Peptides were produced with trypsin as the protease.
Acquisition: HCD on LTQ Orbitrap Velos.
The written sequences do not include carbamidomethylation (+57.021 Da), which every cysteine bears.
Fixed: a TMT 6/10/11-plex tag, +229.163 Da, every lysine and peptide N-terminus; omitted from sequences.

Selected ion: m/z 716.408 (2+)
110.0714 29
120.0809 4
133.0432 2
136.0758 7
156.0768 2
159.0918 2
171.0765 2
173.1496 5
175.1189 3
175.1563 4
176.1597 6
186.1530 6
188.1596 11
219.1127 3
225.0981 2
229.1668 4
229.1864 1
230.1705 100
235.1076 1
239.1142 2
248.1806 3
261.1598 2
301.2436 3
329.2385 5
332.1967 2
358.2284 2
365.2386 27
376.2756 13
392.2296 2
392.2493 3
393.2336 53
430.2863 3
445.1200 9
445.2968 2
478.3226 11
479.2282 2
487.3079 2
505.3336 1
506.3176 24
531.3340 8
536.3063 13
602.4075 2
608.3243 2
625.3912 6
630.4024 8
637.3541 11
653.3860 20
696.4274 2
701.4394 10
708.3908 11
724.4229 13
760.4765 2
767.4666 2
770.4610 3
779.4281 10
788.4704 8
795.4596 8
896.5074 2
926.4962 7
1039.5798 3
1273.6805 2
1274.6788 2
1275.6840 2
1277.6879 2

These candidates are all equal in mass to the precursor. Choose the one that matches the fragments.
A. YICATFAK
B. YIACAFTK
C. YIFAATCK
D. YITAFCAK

C (YIFAATCK). In terms of matched b and y ions, the counts are 5 for A, 5 for B, 13 for C and 5 for D.

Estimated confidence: secure, 99%
Interpreted peaks: 230.1705 (cleaved tag) | 393.2336 (b1) | 365.2386 (a1) | 506.3176 (b2) | 653.3860 (b3) | 536.3063 (y2) | 724.4229 (b4) | 376.2756 (y1) | 708.3908 (y4) | 478.3226 (a2) | 637.3541 (y3) | 779.4281 (y5) | 795.4596 (b5) | 136.0758 (imm(Y)) | 926.4962 (y6) | 625.3912 (a3) | 120.0809 (imm(F)) | 1039.5798 (y7) | 219.1127 (internal-FA) | 332.1967 (internal-IFA) | 696.4274 (a4) | 261.1598 (internal-IF) | 133.0432 (imm(C(cam))) | 896.5074 (b6) | 767.4666 (a5)